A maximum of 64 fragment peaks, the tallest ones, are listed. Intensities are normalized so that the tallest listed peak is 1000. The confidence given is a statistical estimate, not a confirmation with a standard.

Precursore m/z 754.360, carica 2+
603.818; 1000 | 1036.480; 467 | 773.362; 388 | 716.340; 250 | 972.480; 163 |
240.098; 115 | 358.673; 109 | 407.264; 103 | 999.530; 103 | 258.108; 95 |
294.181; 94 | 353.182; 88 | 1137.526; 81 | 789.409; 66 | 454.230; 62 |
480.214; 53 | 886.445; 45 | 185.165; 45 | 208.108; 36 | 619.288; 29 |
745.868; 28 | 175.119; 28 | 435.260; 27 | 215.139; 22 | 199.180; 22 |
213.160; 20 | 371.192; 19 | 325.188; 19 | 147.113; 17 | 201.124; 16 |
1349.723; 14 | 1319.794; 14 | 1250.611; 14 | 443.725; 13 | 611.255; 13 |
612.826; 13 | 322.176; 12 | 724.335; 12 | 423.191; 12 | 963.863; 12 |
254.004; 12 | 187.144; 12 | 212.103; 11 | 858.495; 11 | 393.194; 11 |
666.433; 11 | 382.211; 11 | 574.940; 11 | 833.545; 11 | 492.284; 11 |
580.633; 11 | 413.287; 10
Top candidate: EQLTPSQLMGM[Oxidation]EK (confidence 99%)
PTMs: oxidation on M11
Chemical formula: C62H106N16O23S2
Monoisotopic mass: 1506.7058 Da
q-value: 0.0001
Organism: Mus musculus
Neutral mass: 1506.705 Da
Fragment ions: 1036.480 (y(9)+), 972.480 (y(9)-CH4SO+), 240.098 (b(2)-H2O+), 258.108 (b(2)+), 353.182 (b(3)-H2O+), 1137.526 (y(10)+), 454.230 (b(4)-H2O+), 480.214 (y(4)+), 371.192 (b(3)+), 147.113 (y(1)+), 1250.611 (y(11)+), 611.255 (y(5)+), 724.335 (y(6)+), 423.191 (y(3)+)

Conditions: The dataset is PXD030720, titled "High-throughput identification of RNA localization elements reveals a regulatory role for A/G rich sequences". Organism: Mus musculus. Conditions of this sample: material: RNA pull-down eluate from differentiated neuronal cell lysate; extract: desthiobiotinylated RNA affinity purification. Enzyme: trypsin. Recorded on Q Exactive HF. Fragment m/z values are singly charged equivalents where a charge could be assigned, and as recorded otherwise.